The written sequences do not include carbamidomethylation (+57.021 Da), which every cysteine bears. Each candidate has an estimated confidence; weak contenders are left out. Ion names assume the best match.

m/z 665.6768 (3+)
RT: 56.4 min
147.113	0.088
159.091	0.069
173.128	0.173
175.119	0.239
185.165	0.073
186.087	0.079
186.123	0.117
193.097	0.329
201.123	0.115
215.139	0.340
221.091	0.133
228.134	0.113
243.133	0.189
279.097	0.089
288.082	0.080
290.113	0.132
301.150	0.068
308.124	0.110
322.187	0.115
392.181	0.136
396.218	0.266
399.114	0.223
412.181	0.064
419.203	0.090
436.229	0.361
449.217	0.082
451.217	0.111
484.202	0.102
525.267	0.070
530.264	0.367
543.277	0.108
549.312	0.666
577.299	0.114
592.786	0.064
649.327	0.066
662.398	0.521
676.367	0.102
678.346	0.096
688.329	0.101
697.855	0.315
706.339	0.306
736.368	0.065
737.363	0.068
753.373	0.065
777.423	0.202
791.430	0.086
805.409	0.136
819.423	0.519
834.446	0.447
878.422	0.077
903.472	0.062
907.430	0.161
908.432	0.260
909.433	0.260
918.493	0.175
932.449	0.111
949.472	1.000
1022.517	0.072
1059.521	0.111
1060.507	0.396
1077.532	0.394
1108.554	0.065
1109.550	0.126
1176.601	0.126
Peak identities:
| m/z | ion |
|---|---|
| 175.119 | y1 +R |
| 322.187 | y2 +F |
| 436.229 | y3 +N |
| 549.312 | y4 +I |
| 662.398 | y5 +I |
| 777.423 | y6 +D |
| 834.446 | y7 +G |
| 949.472 | y8 +D |
| 1077.532 | y9 +Q |
| 1176.601 | y10 +V |
| 243.133 | b2 +LE |
| 543.277 | b5 +GKD |
| 706.339 | b6 +Y |
| 819.423 | b7 +I |
| 918.493 | b8 +V |
| 419.203 | y3-NH3 |
| 932.449 | y8-NH3 |
| 1059.521 | y9-H2O |
| 1060.507 | y9-NH3 |
| 530.264 | y9-H2O 2+ |
| 525.267 | b5-H2O |
| 688.329 | b6-H2O |
| 215.139 | a2 |
| 678.346 | a6 |
| 791.430 | a7 |
| 186.123 | internal GK |
| 228.134 | internal VQ |
| 279.097 | internal DY |
| 288.082 | internal DGD |
| 301.150 | internal GKD |
| 392.181 | internal DYI |
Interpretation: LEGKDYIVQDGDIINFR (99%)
Molecular formula: C89H139N23O29
Cleavages seen: 13 of 16
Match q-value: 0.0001
Observed mass: 1994.009 Da

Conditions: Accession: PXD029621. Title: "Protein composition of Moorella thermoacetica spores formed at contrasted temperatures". The sample material stems from Moorella thermoacetica ATCC 39073. Experimental condition: strain: ATCC 39073; material: spores; treatment: sporulation at 55 °C; medium: meat liver agar; extract: total spore protein extract. The sample was digested using trypsin. Spectra from Exactive Plus, fragmentation method HCD.